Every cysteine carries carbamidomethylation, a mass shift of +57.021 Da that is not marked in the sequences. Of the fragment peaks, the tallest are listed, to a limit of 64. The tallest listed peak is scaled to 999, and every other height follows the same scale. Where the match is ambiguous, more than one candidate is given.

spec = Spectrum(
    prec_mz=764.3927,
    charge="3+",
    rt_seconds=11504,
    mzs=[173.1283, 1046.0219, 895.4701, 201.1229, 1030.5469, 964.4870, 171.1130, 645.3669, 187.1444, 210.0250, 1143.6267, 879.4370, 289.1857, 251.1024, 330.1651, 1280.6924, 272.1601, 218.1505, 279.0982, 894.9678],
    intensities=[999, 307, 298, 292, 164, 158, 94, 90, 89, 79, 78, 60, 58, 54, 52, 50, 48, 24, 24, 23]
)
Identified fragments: 218.1505 -> y_2; 289.1857 -> y_3; 1030.5469 -> y_10; 1143.6267 -> y_11; 1280.6924 -> y_12; 879.4370 -> y_16²⁺; 964.4870 -> y_18²⁺; 1046.0219 -> y_19²⁺; 201.1229 -> b_2; 272.1601 -> y_3-NH3; 173.1283 -> a_2; 171.1130 -> int(GL)
Putative peptide: TVYGLNEYAHLGDLDLEVAAK
Conf.: probable, 90%
Not ruled out: none in contention
Mods: none; Precursor mass error: +3.6 ppm; Explained intensity: 77%; Cleavages seen: 8 of 20; Observed mass: 2290.156 Da; Residues the ladder does not order: T1-V2, G4-L5, N6-A9, G12-V18, A20-K21

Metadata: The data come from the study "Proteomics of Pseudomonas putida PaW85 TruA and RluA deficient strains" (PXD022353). This sample is of Pseudomonas putida KT2440 origin. The sample: strain: PaW85 (KT2440 isogenic); material: whole cells; genotype: rluA deletion; medium: M9 glucose + casamino acids; time: mid-log phase. Enzymatic digestion was performed using trypsin. Note that the instrument was LTQ Orbitrap XL.